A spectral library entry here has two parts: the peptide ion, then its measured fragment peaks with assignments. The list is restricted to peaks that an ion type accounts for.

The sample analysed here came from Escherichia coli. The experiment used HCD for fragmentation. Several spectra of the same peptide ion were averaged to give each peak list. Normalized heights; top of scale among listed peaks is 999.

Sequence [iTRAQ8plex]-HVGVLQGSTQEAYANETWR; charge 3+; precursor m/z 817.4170
101.072 [486] (imm(Q)); 110.072 [467] (imm(H)); 136.076 [465] (imm(Y)); 175.120 [711] (y1);
221.639 [340] (b1^2+); 299.684 [971] (b3^2+); 305.210 [999] (whole tag); 349.219 [882] (b4^2+);
405.761 [365] (b5^2+); 414.276 [531] (a1); 442.270 [975] (b1); 462.250 [257] (y3);
469.791 [298] (b6^2+); 498.299 [271] (b7^2+); 532.812 [332] (b8-18^2+); 541.339 [399] (b2);
583.334 [282] (b9-18^2+); 598.364 [413] (b3); 697.431 [551] (b4); 705.330 [292] (y5);
776.370 [688] (y6); 810.515 [389] (b5); 938.577 [210] (b6); 939.428 [658] (y7);
1010.472 [663] (y8); 1139.513 [496] (y9); 1267.573 [231] (y10)
ID confidence: very strong

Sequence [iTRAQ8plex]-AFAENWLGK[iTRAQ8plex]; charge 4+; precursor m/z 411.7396
102.056 [124] (imm(E)); 159.093 [999] (imm(W)); 305.212 [68] (whole tag); 376.249 [394] (b1);
451.318 [148] (y1); 508.340 [454] (y2); 523.318 [174] (b2); 594.358 [116] (b3);
723.398 [133] (b4); 837.434 [73] (b5)
ID confidence: very strong

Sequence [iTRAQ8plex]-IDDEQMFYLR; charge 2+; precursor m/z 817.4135
101.072 [259] (imm(Q)); 104.053 [265] (imm(M)); 136.076 [341] (imm(Y)); 175.120 [999] (y1);
288.203 [122] (y2); 305.210 [470] (whole tag); 418.296 [835] (b1); 533.321 [346] (b2);
648.350 [358] (b3); 857.441 [109] (y6); 905.443 [123] (b5); 986.475 [475] (y7);
1101.498 [520] (y8); 1216.537 [656] (y9)
ID confidence: very strong